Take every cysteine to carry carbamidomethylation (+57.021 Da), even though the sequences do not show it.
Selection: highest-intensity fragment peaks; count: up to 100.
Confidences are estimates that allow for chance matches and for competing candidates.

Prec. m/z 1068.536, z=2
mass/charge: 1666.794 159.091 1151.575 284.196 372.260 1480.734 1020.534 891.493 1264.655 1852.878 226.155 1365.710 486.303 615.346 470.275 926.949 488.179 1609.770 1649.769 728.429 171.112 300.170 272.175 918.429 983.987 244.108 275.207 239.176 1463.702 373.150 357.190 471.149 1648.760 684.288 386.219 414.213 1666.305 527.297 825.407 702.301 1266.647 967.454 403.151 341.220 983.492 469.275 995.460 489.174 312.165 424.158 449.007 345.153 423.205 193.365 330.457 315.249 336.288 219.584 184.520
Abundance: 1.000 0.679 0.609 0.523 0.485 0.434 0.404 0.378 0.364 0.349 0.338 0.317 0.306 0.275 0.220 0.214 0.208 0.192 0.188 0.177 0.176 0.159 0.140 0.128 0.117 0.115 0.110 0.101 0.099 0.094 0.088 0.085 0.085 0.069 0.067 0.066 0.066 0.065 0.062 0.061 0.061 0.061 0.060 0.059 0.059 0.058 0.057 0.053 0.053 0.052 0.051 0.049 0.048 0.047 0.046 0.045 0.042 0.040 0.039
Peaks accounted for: 275.207: y2 +KK | 372.260: y3 +P | 486.303: y4 +N | 615.346: y5 +E | 728.429: y6 +L | 891.493: y7 +Y | 1020.534: y8 +E | 1151.575: y9 +M | 1264.655: y10 +L | 1365.710: y11 +T | 1480.734: y12 +D | 1609.770: y13 +E | 1666.794: y14 +G | 1852.878: y15 +W | 926.949: y15^2 | 983.492: y16^2 +I | 171.112: b2 +GI | 284.196: b3 +I | 470.275: b4 +W | 527.297: b5 +G | 469.275: y4-NH3 | 1463.702: y12-NH3 | 1649.769: y14-NH3 | 918.429: y15-NH3^2 | 226.155: int PK | 244.108: int WG | 272.175: int IW-CO | 300.170: int IW | 357.190: int IWG | 373.150: int WGE | 488.179: int WGED | 159.091: imm(W) | 983.987: y16^2+i
Proposed sequence: GIIWGEDTLMEYLENPKK
Match confidence: secure
PTMs: none
Elemental formula: C97H150N22O30S
Matched intensity: 86%
Bond coverage: 15 of 17
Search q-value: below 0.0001
Species: Homo sapiens
Residues whose order the peaks leave open: G1-I2

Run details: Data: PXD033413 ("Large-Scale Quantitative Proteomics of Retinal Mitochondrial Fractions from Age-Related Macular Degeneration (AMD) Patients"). The sample originates from Homo sapiens. Experimental condition: material: retinal pigment epithelium, organelle-enriched fraction; clinical group: early AMD (Minnesota Grading System stage 2). Digestion protease: trypsin. Spectra from Orbitrap Fusion Lumos.